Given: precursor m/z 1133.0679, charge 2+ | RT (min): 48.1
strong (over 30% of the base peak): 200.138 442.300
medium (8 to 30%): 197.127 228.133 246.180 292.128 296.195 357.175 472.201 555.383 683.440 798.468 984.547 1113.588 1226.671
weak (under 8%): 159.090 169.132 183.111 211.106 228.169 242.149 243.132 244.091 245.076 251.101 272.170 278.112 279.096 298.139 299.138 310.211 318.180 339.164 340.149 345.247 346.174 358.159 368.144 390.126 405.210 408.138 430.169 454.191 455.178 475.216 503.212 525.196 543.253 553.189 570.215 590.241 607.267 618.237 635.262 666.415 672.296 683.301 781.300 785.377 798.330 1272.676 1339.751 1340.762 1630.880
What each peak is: 159.09 [imm. W], 169.13 [int PV-CO], 197.13 [int PV], 200.14 [a2], 211.11 [b2-NH3], 228.13 [b2], 228.17 [y2-H2O], 242.15 [int QI], 243.13 [int LE], 244.09 [int N(+0.98)Q], 245.08 [int ED], 246.18 [y2], 251.10 [int DY-CO], 279.10 [int DY], 292.13 [int YQ], 296.20 [int PVV], 310.21 [int LPV], 339.16 [b3-H2O], 340.15 [b3-NH3], 345.25 [y3], 357.18 [b3], 358.16 [int LED], 390.13 [int EDY-H2O], 405.21 [int YQI], 408.14 [int EDY], 430.17 [int WN(+0.98)Q], 442.30 [y4], 454.19 [b4-H2O], 455.18 [b4-NH3], 472.20 [b4], 543.25 [int WN(+0.98)QL], 555.38 [y5], 570.22 [int DYYQ], 607.27 [a5], 618.24 [b5-NH3], 635.26 [b5], 666.42 [y6-NH3], 683.44 [y6], 781.30 [b6-NH3], 798.33 [b6], 798.47 [y7], 984.55 [y8], 1113.59 [y9], 1226.67 [y10], 1339.75 [y11], 1340.76 [y11 isotope], 1630.88 [y13]
Top hit: NLEDYYQILEWN(+0.98)QLPVVK - very high, 99%
Formula: C106H157N23O32
Calculated monoisotopic mass: 2264.1365 Da
Bond coverage: 15 of 17
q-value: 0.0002
Protein match: Coproporphyrinogen-III oxidase (Fjoh_2542, A5FGU6)
Protein's organism: Flavobacterium johnsoniae

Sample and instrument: This sample is of Flavobacterium johnsoniae UW101 origin. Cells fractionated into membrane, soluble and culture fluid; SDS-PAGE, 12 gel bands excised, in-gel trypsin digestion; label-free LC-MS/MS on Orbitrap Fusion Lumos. Conditions of this sample: strain: UW101; material: soluble fraction; extract: SDS-PAGE gel bands, trypsin digest. Cleavage enzyme: trypsin. The mass spectrometer used for acquisition was Orbitrap Fusion Lumos.